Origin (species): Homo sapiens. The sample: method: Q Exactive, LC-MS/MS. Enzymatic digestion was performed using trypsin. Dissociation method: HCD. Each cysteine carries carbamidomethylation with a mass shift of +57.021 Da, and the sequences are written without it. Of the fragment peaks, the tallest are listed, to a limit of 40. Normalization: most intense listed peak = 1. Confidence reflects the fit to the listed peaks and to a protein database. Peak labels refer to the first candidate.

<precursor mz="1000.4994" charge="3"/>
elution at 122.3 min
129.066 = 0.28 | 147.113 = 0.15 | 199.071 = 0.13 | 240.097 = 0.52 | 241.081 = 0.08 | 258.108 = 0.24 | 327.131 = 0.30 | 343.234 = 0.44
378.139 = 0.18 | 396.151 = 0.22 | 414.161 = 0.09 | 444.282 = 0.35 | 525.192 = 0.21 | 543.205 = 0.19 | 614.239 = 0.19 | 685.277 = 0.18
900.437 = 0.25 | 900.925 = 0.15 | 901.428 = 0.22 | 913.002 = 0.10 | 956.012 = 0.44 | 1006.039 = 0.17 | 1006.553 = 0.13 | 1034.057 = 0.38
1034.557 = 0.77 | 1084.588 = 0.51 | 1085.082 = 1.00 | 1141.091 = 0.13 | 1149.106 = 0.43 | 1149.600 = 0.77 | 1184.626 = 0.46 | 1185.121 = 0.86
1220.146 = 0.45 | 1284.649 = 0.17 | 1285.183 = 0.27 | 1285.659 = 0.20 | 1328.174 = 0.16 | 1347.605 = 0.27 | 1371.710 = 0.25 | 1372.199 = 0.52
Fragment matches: y20^2 M+1 (1085.082), y22^2 M+1 (1185.121), y21^2 M+1 (1149.600), y19^2 M+1 (1034.557), b2-H2O (240.097), y20^2 (1084.588), y22^2 (1184.626), y23^2 (1220.146), y3 (343.234), y17^2 (956.012), y21^2 (1149.106), y19^2 (1034.057), y4 (444.282), b3-H2O (327.131), y26^2 (1371.710), b2 (258.108), b5-H2O (543.205), b6-H2O (614.239), b7-H2O (685.277), y24^2 (1284.649), y25^2 (1328.174), y1 (147.113), b4-H2O (414.161), b2-NH3 (241.081)
Peptide: EQSSEAAETGVSENEENPVRIISVTPVK (fairly high)
Molecular formula: C125H207N35O50 | Matched intensity: 73% | Source protein: Sister chromatid cohesion protein PDS5 homolog A (PDS5A, Q29RF7) | Protein positions: 1184-1211 | Taxon: Homo sapiens | Order not fixed by the main ion series: E1-Q2, G10-V11, S12-V24, P26-V27